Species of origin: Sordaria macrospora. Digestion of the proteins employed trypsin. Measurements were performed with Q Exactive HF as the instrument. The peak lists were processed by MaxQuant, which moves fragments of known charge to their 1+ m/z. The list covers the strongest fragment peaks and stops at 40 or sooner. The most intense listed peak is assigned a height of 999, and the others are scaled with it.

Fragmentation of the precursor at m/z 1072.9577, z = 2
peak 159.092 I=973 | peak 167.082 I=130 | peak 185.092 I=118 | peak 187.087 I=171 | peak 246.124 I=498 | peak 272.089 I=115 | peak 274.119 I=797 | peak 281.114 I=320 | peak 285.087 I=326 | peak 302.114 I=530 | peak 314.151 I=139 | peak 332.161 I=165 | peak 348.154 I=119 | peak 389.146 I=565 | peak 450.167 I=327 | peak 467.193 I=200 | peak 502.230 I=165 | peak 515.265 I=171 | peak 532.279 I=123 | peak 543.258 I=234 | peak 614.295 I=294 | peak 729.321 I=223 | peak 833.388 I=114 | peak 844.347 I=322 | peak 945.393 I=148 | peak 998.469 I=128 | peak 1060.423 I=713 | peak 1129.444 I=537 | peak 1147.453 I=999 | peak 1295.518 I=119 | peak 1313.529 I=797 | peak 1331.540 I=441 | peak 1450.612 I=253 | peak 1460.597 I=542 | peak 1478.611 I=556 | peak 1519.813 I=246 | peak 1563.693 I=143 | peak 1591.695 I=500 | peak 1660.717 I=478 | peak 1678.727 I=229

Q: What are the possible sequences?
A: IEYHADDTDSPSFLSWDF - 99%

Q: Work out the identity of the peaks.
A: 1147.453 -> b10 | 159.092 -> imm. W | 274.119 -> int SW | 1313.529 -> b12-18 | 1060.423 -> b9 | 389.146 -> int SWD | 1478.611 -> b13 | 1460.597 -> b13-18 | 1129.444 -> b10-18 | 302.114 -> int WD | 1591.695 -> b14 | 246.124 -> int SW-28 | 1660.717 -> b15-18 | 1331.540 -> b12 | 844.347 -> b7 | 281.114 -> y2 | 614.295 -> b5 | 1450.612 -> a13 | 543.258 -> b4 | 1678.727 -> b15 | 729.321 -> b6 | 467.193 -> y3 | 515.265 -> a4 | 502.230 -> int LSWD | 332.161 -> int PSF | 945.393 -> b8 | 1563.693 -> a14 | 314.151 -> int PSF-18 | 167.082 -> int SP-18 | 998.469 -> y8 | 532.279 -> int PSFLS | 185.092 -> int SP

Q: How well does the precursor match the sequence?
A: Against the calculated m/z of 1072.9578, the error is -0.1 ppm.

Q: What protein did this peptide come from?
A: Biotin carboxylase (SMACR_09567, A0A8S8ZG96), residues 1112 to 1129.

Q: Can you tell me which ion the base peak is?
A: mz=1147.453; ion=b10; description=the first 10 residues (IEYHADDTDS), charge 1+

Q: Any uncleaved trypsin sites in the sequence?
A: No site was missed.